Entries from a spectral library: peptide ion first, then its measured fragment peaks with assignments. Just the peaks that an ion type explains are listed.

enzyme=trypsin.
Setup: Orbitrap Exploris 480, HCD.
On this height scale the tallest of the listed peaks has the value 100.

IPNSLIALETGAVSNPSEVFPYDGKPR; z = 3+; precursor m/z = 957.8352
120.082	22	immonium F
136.077	22	immonium Y
159.077	17	internal TG
171.114	18	internal AV
175.121	30	y1
211.146	17	b2
212.103	23	internal PN
272.174	24	y2
314.140	17	internal PSE
412.222	32	b4
416.723	21	y7 2+
457.295	44	y4
525.309	22	b5
638.399	30	b6
696.356	42	y12 2+
709.428	30	b7
796.878	19	y14 2+
832.432	100	y7
979.515	69	y8
1078.584	40	y9
1180.678	23	b12
1207.623	24	y10
1294.640	21	y11
1391.691	63	y12
Certainty: confident

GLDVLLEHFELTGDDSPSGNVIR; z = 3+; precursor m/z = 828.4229
110.072	10	immonium H
120.082	15	immonium F
143.118	30	a2
171.114	20	b2
175.120	19	y1
215.140	8	internal LT
286.142	34	b3
371.715	38	y7 2+
385.211	13	b4
415.237	7	y8 2+
558.340	10	y5
645.374	22	y6
742.424	100	y7
877.475	10	b8
944.486	17	y9
993.488	7	y18 2+
1050.038	14	y19 2+
1059.511	14	y10
1116.525	29	y11
1153.592	25	b10
1157.092	8	y21 2+
1217.576	16	y12
1266.683	20	b11
Certainty: confident

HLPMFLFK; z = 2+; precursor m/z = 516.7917
110.072	52	immonium H
120.081	22	immonium F
129.103	12	y1-H2O
130.087	10	y1-NH3
147.114	15	y1
201.107	4	internal PM-CO
223.157	100	a2
229.102	11	internal PM
233.165	2	internal FL-CO
251.152	77	b2
261.162	4	internal FL
276.173	2	y2-H2O
294.183	17	y2
376.171	32	internal PMF
391.719	2	y6 2+
407.266	8	y3
479.246	3	b4
489.256	24	internal LPMF
554.334	11	y4
598.321	2	a5
626.315	14	b5
636.325	10	internal PMFLF
685.376	4	y5
711.407	4	a6
739.400	10	b6
782.431	98	y6
895.519	11	y7
Certainty: confident

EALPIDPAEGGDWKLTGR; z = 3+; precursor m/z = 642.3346
102.055	9	a1
169.099	10	internal PA
173.094	37	a2
175.120	14	y1
183.078	18	b2-H2O
183.150	59	internal LP-CO
185.129	11	internal AL
201.088	86	b2
211.146	23	internal LP
314.172	10	b3
326.173	65	internal PID
333.191	12	y3
380.733	12	y6 2+
446.276	24	y4
537.945	80	y15 3+
559.787	12	y10 2+
574.367	11	y5
595.305	16	y11 2+
634.832	10	y12-H2O 2+
692.340	11	y13-H2O 2+
701.346	100	y13 2+
757.891	31	y14 2+
760.453	20	y6
806.418	92	y15 2+
989.527	37	y9
1118.550	18	y10
1189.600	14	y11
1286.654	52	y12
1401.672	15	y13
Certainty: confident